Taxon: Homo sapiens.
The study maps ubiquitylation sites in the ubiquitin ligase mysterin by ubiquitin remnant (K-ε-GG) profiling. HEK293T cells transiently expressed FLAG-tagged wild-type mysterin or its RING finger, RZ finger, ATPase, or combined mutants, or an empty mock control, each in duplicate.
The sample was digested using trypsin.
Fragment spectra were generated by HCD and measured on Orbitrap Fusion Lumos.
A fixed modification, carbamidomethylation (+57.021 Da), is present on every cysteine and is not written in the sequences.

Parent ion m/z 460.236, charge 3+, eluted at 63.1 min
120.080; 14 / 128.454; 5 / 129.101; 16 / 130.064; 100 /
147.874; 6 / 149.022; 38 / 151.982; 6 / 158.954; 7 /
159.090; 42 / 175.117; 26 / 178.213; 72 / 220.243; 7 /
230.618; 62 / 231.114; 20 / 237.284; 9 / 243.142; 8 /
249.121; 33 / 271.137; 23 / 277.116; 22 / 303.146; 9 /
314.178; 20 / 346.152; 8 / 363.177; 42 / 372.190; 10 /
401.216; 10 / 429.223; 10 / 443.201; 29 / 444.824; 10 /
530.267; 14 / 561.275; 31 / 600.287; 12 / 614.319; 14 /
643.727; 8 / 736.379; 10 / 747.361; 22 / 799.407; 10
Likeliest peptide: EFIK[+114.0429]WTPGMR (0.99)
Theoretical neutral mass: 1377.6863 Da
Share of listed intensity explained: 45%
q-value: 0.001
Protein match: DNA excision repair protein ERCC-6-like (ERCC6L, Q2NKX8)
Position in protein: 163-172
Measured neutral mass: 1377.686 Da
Fragment ions:
120.080; 14 [immonium F] / 128.454; 5 [unknown] / 129.101; 16 [unknown] / 130.064; 100 [unknown] /
147.874; 6 [unknown] / 149.022; 38 [unknown] / 151.982; 6 [unknown] / 158.954; 7 [unknown] /
159.090; 42 [immonium W] / 175.117; 26 [y1] / 178.213; 72 [unknown] / 220.243; 7 [unknown] /
230.618; 62 [y4++] / 231.114; 20 [unknown] / 237.284; 9 [unknown] / 243.142; 8 [unknown] /
249.121; 33 [a2] / 271.137; 23 [unknown] / 277.116; 22 [b2] / 303.146; 9 [unknown] /
314.178; 20 [unknown] / 346.152; 8 [y3-NH3] / 363.177; 42 [y3] / 372.190; 10 [b3-H2O] /
401.216; 10 [unknown] / 429.223; 10 [internal K[+114.0429]W] / 443.201; 29 [y4-NH3] / 444.824; 10 [unknown] /
530.267; 14 [internal K[+114.0429]WT] / 561.275; 31 [y5] / 600.287; 12 [unknown] / 614.319; 14 [b4-H2O] /
643.727; 8 [unknown] / 736.379; 10 [unknown] / 747.361; 22 [unknown] / 799.407; 10 [unknown]